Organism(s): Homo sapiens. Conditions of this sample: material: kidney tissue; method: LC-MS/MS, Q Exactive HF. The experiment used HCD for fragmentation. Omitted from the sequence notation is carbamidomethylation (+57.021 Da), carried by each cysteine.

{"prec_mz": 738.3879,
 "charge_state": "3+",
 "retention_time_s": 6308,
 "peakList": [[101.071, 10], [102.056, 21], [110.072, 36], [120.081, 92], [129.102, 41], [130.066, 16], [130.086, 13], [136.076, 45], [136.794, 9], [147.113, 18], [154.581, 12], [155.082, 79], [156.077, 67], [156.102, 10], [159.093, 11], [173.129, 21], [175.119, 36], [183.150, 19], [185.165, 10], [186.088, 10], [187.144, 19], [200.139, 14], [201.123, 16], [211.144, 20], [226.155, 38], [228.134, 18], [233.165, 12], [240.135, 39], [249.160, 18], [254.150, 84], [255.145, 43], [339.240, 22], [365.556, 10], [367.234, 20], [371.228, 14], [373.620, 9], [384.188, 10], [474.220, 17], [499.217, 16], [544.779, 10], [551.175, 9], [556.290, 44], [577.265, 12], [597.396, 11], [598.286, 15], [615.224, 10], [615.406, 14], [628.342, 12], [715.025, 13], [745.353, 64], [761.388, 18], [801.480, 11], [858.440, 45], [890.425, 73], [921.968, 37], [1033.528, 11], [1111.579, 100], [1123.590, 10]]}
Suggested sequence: YIDQGIAELVPGVLFVDEVH
How sure: very strong
Elemental formula: C103H157N23O31 | Matched intensity: 60%
Peak identities: 101.071 (immonium Q), 102.056 (immonium E), 110.072 (immonium H), 120.081 (immonium F), 136.076 (immonium Y), 155.082 (internal-PG), 156.077 (y1), 186.088 (internal-QG), 249.160 (a2), 254.150 (internal-VPG), 255.145 (y2), 367.234 (internal-LVPG), 384.188 (y3), 499.217 (y4), 556.290 (y10++), 577.265 (b5), 598.286 (y5), 745.353 (y6), 761.388 (b7), 858.440 (y7), 890.425 (b8), 1111.579 (y10)